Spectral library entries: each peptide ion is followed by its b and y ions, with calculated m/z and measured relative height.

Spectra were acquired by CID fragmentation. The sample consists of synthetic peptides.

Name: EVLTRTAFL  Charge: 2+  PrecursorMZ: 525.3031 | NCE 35
#1 229.118[27] "b2"
#2 279.170[100] "y2"
#3 342.202[7] "b3"
#4 350.207[5] "y3"
#5 386.222[3] "b7 2+"
#6 411.248[21] "y7 2+"
#7 443.250[4] "b4"
#8 451.255[87] "y4"
#9 459.756[84] "b8 2+"
#10 460.782[4] "y8 2+"
#11 599.351[9] "b5"
#12 607.356[25] "y5"
#13 700.399[4] "b6"
#14 708.404[31] "y6"
#15 771.436[43] "b7"
#16 821.488[52] "y7"
#17 918.504[23] "b8"

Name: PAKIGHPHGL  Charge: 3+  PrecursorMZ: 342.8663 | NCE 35
#1 132.102[6] "y1"
#2 169.097[9] "b2"
#3 189.123[19] "y2"
#4 212.121[2] "y4 2+"
#5 234.152[1] "b5 2+"
#6 280.651[21] "y5 2+"
#7 297.192[4] "b3"
#8 302.682[40] "b6 2+"
#9 309.161[4] "y6 2+"
#10 326.182[9] "y3"
#11 365.703[5] "y7 2+"
#12 410.276[8] "b4"
#13 419.738[51] "b8 2+"
#14 423.235[25] "y4"
#15 429.751[45] "y8 2+"
#16 448.248[33] "b9 2+"
#17 465.269[100] "y9 2+"
#18 467.298[4] "b5"
#19 604.357[8] "b6"
#20 617.315[6] "y6"
#21 730.399[6] "y7"

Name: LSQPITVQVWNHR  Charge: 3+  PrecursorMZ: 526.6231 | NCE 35
#1 201.123[3] "b2"
#2 312.178[1] "y2"
#3 329.182[2] "b3"
#4 420.217[2] "y6 2+"
#5 469.751[2] "y7 2+"
#6 520.275[13] "y8 2+"
#7 612.300[1] "y4"
#8 625.344[100] "y10 2+"
#9 689.373[38] "y11 2+"
#10 732.889[23] "y12 2+"
#11 739.435[3] "b7"

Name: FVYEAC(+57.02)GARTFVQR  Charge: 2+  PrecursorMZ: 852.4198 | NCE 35
#1 247.144[4] "b2"
#2 303.178[9] "y2"
#3 402.246[11] "y3"
#4 410.207[12] "b3"
#5 439.254[3] "y7 2+"
#6 467.764[5] "y8 2+"
#7 527.742[1] "b9 2+"
#8 539.250[15] "b4"
#9 547.780[4] "y9 2+"
#10 549.314[27] "y4"
#11 578.266[5] "b10 2+"
#12 583.298[100] "y10 2+"
#13 610.287[5] "b5"
#14 647.820[9] "y11 2+"
#15 650.362[57] "y5"
#16 651.800[16] "b11 2+"
#17 701.335[3] "b12 2+"
#18 729.351[27] "y12 2+"
#19 765.364[5] "b13 2+"
#20 770.318[7] "b6"
#21 778.886[11] "y13 2+"
#22 806.463[56] "y6"
#23 827.339[4] "b7"
#24 877.500[3] "y7"
#25 898.376[5] "b8"
#26 934.522[5] "y8"
#27 1054.477[33] "b9"
#28 1094.552[5] "y9"
#29 1155.525[20] "b10"
#30 1165.589[4] "y10"
#31 1302.594[20] "b11"
#32 1401.662[43] "b12"
#33 1457.695[1] "y12"
#34 1529.721[77] "b13"

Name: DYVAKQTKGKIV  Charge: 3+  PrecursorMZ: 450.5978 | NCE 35
#1 231.170[2] "y2"
#2 279.098[16] "b2"
#3 378.166[6] "b3"
#4 387.248[1] "y7 2+"
#5 416.287[4] "y4"
#6 486.814[55] "y9 2+"
#7 536.348[100] "y10 2+"
#8 544.382[2] "y5"
#9 560.311[12] "b10 2+"
#10 616.854[14] "b11 2+"
#11 617.880[5] "y11 2+"
#12 645.429[2] "y6"
#13 773.488[2] "y7"